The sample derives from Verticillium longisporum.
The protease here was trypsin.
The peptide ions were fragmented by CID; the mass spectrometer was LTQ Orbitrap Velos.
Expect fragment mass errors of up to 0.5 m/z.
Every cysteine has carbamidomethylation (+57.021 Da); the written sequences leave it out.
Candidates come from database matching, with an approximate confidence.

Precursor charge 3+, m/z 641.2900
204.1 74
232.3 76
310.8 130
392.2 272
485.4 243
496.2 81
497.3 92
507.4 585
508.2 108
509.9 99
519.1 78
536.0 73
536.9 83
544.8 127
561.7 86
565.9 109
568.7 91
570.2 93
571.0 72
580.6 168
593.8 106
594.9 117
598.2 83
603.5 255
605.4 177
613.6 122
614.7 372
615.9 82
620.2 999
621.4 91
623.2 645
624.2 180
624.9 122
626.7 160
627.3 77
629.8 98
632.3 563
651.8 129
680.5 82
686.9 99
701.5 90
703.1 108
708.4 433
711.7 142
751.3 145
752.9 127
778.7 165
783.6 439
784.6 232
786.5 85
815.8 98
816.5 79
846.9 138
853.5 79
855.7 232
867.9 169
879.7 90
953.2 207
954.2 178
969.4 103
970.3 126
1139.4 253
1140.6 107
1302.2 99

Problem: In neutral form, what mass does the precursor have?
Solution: In daltons, 1920.848, from (m/z − 1.00728) × 3.

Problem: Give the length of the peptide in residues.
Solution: Length: 15 residues.

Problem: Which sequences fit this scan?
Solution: VIDSNYNFWYLDCGR
Est. probability: 99%
Runners-up: n/a

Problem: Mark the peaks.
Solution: 620.2 = y5 | 507.4 = y4 | 783.6 = y6 | 708.4 = b11++ | 392.2 = y3 | 1139.4 = b9 | 485.4 = y7++ | 855.7 = y13++ | 784.6 = y6 iso1 | 310.8 = y5++ | 651.8 = b10++ | 969.4 = y7 | 570.2 = b9++ | 232.3 = y2

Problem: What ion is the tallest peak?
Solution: m/z 620.2 is labelled y5, which refers to the last 5 residues (LDCGR), charge 1+.